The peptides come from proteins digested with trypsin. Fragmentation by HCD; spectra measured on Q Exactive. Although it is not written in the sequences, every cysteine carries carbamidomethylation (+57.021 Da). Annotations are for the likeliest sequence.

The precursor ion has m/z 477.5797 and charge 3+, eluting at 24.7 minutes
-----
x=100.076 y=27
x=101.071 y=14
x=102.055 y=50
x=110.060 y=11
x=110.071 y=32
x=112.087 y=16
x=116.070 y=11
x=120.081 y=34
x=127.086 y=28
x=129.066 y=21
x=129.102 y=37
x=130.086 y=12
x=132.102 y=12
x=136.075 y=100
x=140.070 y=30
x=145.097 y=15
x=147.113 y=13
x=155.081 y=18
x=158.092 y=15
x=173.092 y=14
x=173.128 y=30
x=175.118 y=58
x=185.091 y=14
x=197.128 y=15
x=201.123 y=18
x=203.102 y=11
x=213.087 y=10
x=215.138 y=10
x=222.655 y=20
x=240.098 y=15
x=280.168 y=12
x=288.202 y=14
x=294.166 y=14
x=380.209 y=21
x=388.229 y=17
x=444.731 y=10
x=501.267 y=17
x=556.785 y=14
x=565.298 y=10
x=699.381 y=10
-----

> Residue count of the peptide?
The peptide is 12 residues long.

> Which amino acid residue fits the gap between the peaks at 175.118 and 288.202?
The gap equals 113.084 and corresponds to leucine or isoleucine (L/I), which has a residue mass of 113.084.

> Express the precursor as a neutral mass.
By the relation M = (m/z − 1.00728) × 3, M is 1429.717 Da.

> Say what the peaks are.
imm(Q) (101.071), imm(E) (102.055), imm(R-NH3) (112.087), a_2 (145.097), b_2-H2O (155.081), y_1-NH3 (158.092), b_2 (173.092), y_1 (175.118), y_3^2+ (222.655), y_4^2+ (280.168), y_2 (288.202), y_6^2+ (380.209), y_7^2+ (444.731), y_8^2+ (501.267), y_9-NH3^2+ (556.785), y_9^2+ (565.298)

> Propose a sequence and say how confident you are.
ATEQLEAEDRLR (almost certain)

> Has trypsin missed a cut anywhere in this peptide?
1, namely after R10.

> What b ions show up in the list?
b2.